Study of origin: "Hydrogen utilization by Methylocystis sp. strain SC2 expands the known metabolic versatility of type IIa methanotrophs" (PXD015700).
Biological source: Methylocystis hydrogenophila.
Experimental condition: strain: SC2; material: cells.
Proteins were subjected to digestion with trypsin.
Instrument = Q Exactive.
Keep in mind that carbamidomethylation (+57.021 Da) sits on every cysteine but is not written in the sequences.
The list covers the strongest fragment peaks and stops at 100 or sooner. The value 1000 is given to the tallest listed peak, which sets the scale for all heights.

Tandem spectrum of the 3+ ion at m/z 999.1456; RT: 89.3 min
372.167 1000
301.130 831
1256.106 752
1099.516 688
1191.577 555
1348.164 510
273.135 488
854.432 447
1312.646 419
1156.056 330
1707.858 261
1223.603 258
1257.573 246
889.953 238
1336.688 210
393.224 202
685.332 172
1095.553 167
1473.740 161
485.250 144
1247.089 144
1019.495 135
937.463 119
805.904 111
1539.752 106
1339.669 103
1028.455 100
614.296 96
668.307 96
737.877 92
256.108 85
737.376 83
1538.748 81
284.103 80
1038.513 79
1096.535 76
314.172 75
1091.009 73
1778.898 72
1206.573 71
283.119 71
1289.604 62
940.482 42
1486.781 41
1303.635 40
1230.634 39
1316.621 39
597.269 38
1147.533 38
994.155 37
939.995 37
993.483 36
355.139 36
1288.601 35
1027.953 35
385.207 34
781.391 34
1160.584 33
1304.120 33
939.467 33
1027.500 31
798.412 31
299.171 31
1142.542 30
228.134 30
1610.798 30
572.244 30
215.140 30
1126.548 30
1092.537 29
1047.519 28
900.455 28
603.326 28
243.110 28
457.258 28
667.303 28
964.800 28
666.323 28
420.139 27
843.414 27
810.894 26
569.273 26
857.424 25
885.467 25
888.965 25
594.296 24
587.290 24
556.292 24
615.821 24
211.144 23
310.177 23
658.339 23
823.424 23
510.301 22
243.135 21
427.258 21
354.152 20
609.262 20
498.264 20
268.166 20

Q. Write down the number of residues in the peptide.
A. 27 residues long.

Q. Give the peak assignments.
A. 393.22 = y3 +FAR | 666.32 = y6 +ASD | 937.46 = y9 +GTI | 1038.51 = y10 +T | 1095.55 = y11 +G | 1223.60 = y12 +Q | 1336.69 = y13 +I | 1473.74 = y14 +H | 737.38 = y14++ | 1610.80 = y15 +H | 805.90 = y15++ | 1707.86 = y16 +P | 854.43 = y16++ | 1778.90 = y17 +A | 889.95 = y17++ | 1019.50 = y19++ +CV | 1099.52 = y20++ +C | 1156.06 = y21++ +I | 1191.58 = y22++ +A | 1256.11 = y23++ +E | 1312.65 = y24++ +I | 1348.16 = y25++ +A | 301.13 = b2 +NW | 372.17 = b3 +A | 485.25 = b4 +I | 614.30 = b5 +E | 685.33 = b6 +A | 798.41 = b7 +I | 1288.60 = b11 | 1206.57 = y12-NH3 | 1091.01 = y20-NH3++ | 1147.53 = y21-NH3++ | 1247.09 = y23-H2O++ | 1303.64 = y24-H2O++ | 1304.12 = y24-NH3++ | 283.12 = b2-H2O | 284.10 = b2-NH3 | 354.15 = b3-H2O | 355.14 = b3-NH3 | 597.27 = b5-NH3 | 668.31 = b6-NH3 | 781.39 = b7-NH3 | 273.14 = a2 | 457.26 = a4 | 993.48 = prec-NH3+++ | 215.14 = TI internal | 243.14 = IE internal | 268.17 = VAP internal | 299.17 = IQG internal | 314.17 = AIE internal | 385.21 = AIEA internal | 420.14 = CCV internal | 427.26 = IEAI internal | 737.88 = y14++ M+1

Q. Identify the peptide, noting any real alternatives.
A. NWAIEAICCVAPHHIQGTGTIASDFAR
Confidence in the match: 99%

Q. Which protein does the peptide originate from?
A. Outer membrane beta-barrel protein (F7D13_09410, A0ABX6EHJ4, Methylocystis rosea), residues 385 to 411.

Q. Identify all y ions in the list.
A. y3, y6, y9, y10, y11, y12, y13, y14, y15, y16, y17, y19, y20, y21, y22, y23, y24 and y25.